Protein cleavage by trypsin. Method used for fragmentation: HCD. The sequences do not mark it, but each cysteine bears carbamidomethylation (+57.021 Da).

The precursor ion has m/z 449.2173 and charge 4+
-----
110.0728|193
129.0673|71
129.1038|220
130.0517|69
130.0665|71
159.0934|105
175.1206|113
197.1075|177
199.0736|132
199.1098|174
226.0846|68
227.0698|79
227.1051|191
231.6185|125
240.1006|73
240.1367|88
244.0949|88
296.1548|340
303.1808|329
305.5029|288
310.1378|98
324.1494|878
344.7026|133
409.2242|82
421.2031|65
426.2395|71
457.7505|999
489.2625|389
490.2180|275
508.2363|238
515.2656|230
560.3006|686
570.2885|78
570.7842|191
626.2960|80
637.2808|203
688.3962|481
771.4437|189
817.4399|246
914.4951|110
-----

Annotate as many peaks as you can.
- 110.0728: imm. H
- 129.0673: int(GA)
- 159.0934: imm. W
- 175.1206: y1
- 199.1098: int(PE-CO)
- 227.1051: int(PE)
- 244.0949: int(QD)
- 296.1548: a2
- 303.1808: y3
- 305.5029: y8 3+
- 310.1378: b5-H2O 2+
- 324.1494: b2
- 344.7026: y6 2+
- 409.2242: y7 2+
- 421.2031: b3
- 426.2395: int(PEKA)
- 457.7505: y8 2+
- 489.2625: y4
- 508.2363: b4
- 515.2656: y9 2+
- 560.3006: y5
- 570.2885: y10-H2O 2+
- 570.7842: y10-NH3 2+
- 637.2808: b5
- 688.3962: y6
- 817.4399: y7
- 914.4951: y8

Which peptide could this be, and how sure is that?
HWPSEQDPEKAWGAR - 0.99

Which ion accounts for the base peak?
The identity of the m/z 457.7505 peak is y8 2+: the last 8 residues (PEKAWGAR), charge 2+.

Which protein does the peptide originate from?
Proline-rich acidic protein 1 (PRAP1, Q96NZ9), residues 34 to 48.

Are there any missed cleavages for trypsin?
1 missed, following K10.

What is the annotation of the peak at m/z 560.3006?
That's y5 at m/z 560.3006, in other words the last 5 residues (AWGAR), charge 1+.